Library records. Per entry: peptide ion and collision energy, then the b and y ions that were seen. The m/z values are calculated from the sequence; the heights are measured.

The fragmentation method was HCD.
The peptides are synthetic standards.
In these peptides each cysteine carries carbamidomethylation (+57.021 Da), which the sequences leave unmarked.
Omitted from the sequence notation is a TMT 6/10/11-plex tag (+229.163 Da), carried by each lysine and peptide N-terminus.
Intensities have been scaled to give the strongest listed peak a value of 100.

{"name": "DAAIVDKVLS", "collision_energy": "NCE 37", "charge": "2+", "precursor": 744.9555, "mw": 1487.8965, "m_z": [345.1971, 416.2343, 487.2714, 586.3580, 600.3555, 635.8922, 675.4603, 692.4342, 699.4238, 790.4872, 814.4508, 889.5556, 1002.6396, 1073.6768, 1144.7139], "RelativeIntensity": [62, 27, 65, 74, 68, 89, 58, 58, 40, 28, 100, 46, 17, 20, 29], "assignment": ["b1", "b2", "b3", "b7 2+", "b4", "b8 2+", "y4", "b9 2+", "b5", "y5", "b6", "y6", "y7", "y8", "y9"]}

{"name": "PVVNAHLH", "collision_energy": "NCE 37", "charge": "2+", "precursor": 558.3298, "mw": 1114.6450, "m_z": [156.0768, 269.1608, 406.2197, 424.2530, 426.2914, 477.2568, 480.7950, 525.3598, 639.4027, 690.3682, 710.4398, 847.4988, 960.5828], "RelativeIntensity": [100, 28, 4, 36, 12, 1, 5, 13, 33, 2, 80, 35, 9], "assignment": ["y1", "y2", "y3", "b6 2+", "b2", "y4", "b7 2+", "b3", "b4", "y6", "b5", "b6", "b7"]}

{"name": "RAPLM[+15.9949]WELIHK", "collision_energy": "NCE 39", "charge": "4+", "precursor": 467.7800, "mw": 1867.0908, "m_z": [193.6393, 257.1710, 277.6842, 313.7130, 334.2263, 370.2550, 376.2757, 386.2713, 407.7440, 434.7763, 457.3084, 500.7836, 513.3347, 527.8160, 565.3049, 621.8469, 626.4187, 667.4453, 678.3890, 739.5027, 814.4807, 868.5453, 1129.6025, 1242.6866], "RelativeIntensity": [4, 78, 1, 5, 5, 2, 100, 4, 14, 2, 2, 14, 84, 3, 68, 23, 9, 1, 3, 2, 2, 1, 3, 1], "assignment": ["b1 2+", "y2 2+", "b3 2+", "y3 2+", "b4 2+", "y4 2+", "y1", "b1", "b5 2+", "y5 2+", "b2", "b6 2+", "y2", "y6 2+", "b7 2+", "b8 2+", "y3", "b4", "b9 2+", "y4", "b5", "y5", "b7", "b8"]}

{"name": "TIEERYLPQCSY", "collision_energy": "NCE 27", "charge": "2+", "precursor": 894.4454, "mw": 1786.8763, "m_z": [182.0812, 269.1132, 331.2179, 429.1439, 444.3019, 511.2794, 557.2025, 567.8215, 573.3445, 616.3478, 654.2552, 680.3771, 702.3871, 760.3925, 767.3392, 803.9084, 858.4882, 930.4026, 1021.5516, 1086.5037, 1134.6356, 1215.5463, 1231.6884, 1344.5889, 1359.7469, 1457.6730, 1519.7776], "RelativeIntensity": [4, 7, 23, 21, 12, 7, 3, 21, 30, 10, 100, 26, 14, 57, 10, 59, 11, 1, 9, 15, 62, 28, 2, 13, 13, 18, 1], "assignment": ["y1", "y2", "b1", "y3", "b2", "b6 2+", "y4", "b7 2+", "b3", "b8 2+", "y5", "b9 2+", "b4", "b10 2+", "y6", "b11 2+", "b5", "y7", "b6", "y8", "b7", "y9", "b8", "y10", "b9", "y11", "b10"]}

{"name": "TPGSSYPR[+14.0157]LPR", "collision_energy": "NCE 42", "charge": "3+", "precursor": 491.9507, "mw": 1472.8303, "m_z": [175.1190, 272.1717, 326.7163, 331.2179, 385.2558, 408.2480, 451.7640, 485.2921, 495.2800, 523.7907, 545.2982, 572.3242, 601.8402, 650.3666, 652.4253, 659.3562, 822.4195, 1143.6270], "RelativeIntensity": [35, 26, 8, 65, 21, 6, 2, 26, 2, 6, 7, 100, 2, 4, 4, 63, 8, 3], "assignment": ["y1", "y2", "y5 2+", "b1", "y3", "y6 2+", "y7 2+", "b3", "y8 2+", "y9 2+", "b8 2+", "b4", "b9 2+", "b10 2+", "y5", "b5", "b6", "y10"]}

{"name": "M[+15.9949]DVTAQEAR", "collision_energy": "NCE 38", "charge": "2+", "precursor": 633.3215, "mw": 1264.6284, "m_z": [175.1190, 246.1561, 375.1987, 377.2056, 492.2325, 503.2572, 574.2944, 591.3010, 675.3420, 692.3486, 763.3857, 774.4105, 889.4374, 891.4443, 1020.4869], "RelativeIntensity": [43, 100, 1, 4, 7, 3, 11, 5, 8, 5, 4, 22, 12, 3, 3], "assignment": ["y1", "y2", "y3", "b1", "b2", "y4", "y5", "b3", "y6", "b4", "b5", "y7", "y8", "b6", "b7"]}

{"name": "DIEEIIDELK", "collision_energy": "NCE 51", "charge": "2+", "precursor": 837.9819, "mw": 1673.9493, "m_z": [345.1971, 376.2757, 458.2812, 489.3598, 587.3238, 618.4024, 716.3664, 733.4293, 829.4504, 1057.5615], "RelativeIntensity": [100, 13, 20, 5, 39, 3, 30, 1, 4, 1], "assignment": ["b1", "y1", "b2", "y2", "b3", "y3", "b4", "y4", "b5", "b7"]}

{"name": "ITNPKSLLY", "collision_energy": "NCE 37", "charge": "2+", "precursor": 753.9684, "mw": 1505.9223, "m_z": [182.0812, 295.1652, 343.2543, 444.3019, 506.8314, 550.3474, 558.3448, 606.8895, 663.4315, 852.5392, 949.5920, 1012.6555, 1063.6349, 1164.6826, 1212.7716], "RelativeIntensity": [1, 2, 44, 25, 28, 67, 48, 100, 73, 8, 58, 2, 13, 34, 1], "assignment": ["y1", "y2", "b1", "b2", "b5 2+", "b6 2+", "b3", "b7 2+", "b8 2+", "y5", "y6", "b5", "y7", "y8", "b7"]}

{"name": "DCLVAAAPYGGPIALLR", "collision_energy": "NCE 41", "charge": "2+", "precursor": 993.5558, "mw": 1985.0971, "m_z": [175.1190, 288.2030, 345.1971, 401.2871, 472.3242, 505.2278, 585.4083, 618.3119, 682.4610, 717.3802, 739.4825, 788.4174, 796.5040, 859.4545, 930.4916, 959.5673, 1056.6200, 1127.6571, 1190.6077, 1198.6942, 1247.6292, 1269.7313, 1304.6506, 1368.7998, 1481.8839, 1641.9146], "RelativeIntensity": [49, 8, 58, 6, 9, 100, 1, 95, 7, 78, 7, 72, 10, 54, 51, 6, 46, 22, 2, 24, 2, 34, 7, 17, 6, 9], "assignment": ["y1", "y2", "b1", "y3", "y4", "b2", "y5", "b3", "y6", "b4", "y7", "b5", "y8", "b6", "b7", "y9", "y10", "y11", "b9", "y12", "b10", "y13", "b11", "y14", "y15", "y16"]}

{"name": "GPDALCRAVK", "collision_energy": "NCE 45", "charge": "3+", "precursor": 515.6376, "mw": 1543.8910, "m_z": [287.1917, 351.7448, 376.2757, 384.2444, 431.7602, 475.3441, 488.3022, 499.2714, 500.2658, 523.8207, 535.7844, 546.3813, 570.3085, 581.3342, 585.3185, 629.8606, 683.3926, 843.4232, 862.5130], "RelativeIntensity": [21, 3, 50, 2, 2, 26, 2, 100, 26, 23, 2, 32, 58, 2, 1, 3, 21, 5, 1], "assignment": ["b1", "y4 2+", "y1", "b2", "y5 2+", "y2", "y6 2+", "b3", "b7 2+", "y7 2+", "b8 2+", "y3", "b4", "y8 2+", "b9 2+", "y9 2+", "b5", "b6", "y5"]}